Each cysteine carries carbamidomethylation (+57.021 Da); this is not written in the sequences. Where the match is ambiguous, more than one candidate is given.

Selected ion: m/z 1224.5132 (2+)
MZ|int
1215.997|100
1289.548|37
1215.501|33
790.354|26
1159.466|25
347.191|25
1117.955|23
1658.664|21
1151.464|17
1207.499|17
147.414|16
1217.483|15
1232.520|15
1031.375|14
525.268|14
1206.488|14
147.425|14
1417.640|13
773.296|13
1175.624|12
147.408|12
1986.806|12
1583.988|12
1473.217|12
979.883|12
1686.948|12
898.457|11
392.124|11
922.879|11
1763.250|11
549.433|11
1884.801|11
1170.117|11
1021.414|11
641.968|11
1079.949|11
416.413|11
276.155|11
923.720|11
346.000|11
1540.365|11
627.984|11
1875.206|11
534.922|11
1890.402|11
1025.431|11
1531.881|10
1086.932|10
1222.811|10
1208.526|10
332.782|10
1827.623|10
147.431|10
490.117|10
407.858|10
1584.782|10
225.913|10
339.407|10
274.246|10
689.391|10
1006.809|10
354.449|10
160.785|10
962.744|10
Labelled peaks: {"y2": 276.16, "y3": 347.19, "y7": 790.35, "y11": 1232.52, "y12": 1289.55, "y13": 1417.64, "y20++": 1117.96, "b7": 773.30, "b9": 1031.38, "b10": 1159.47, "b15": 1658.66, "b18": 1986.81, "b20++": 1086.93, "b21++": 1151.46, "prec-H2O++": 1215.50, "prec-NH3++": 1216.00}
Matches:
  NVGEEEDEEKGPTEDAQEDAEK (prob. 0.90)
Molecular formula: C97H150N26O48
Matched intensity: 42%
Bonds covered: 10 of 21
Observed mass: 2447.012 Da
Order not shown by the fragments: N1-V2, G3-D7, P12-D15, A16-E18

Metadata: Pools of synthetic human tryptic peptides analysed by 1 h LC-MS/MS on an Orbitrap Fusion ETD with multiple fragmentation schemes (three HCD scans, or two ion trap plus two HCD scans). Sample conditions: run type: standard. Fragment ions were generated by HCD. These are synthetic peptides, not a digest.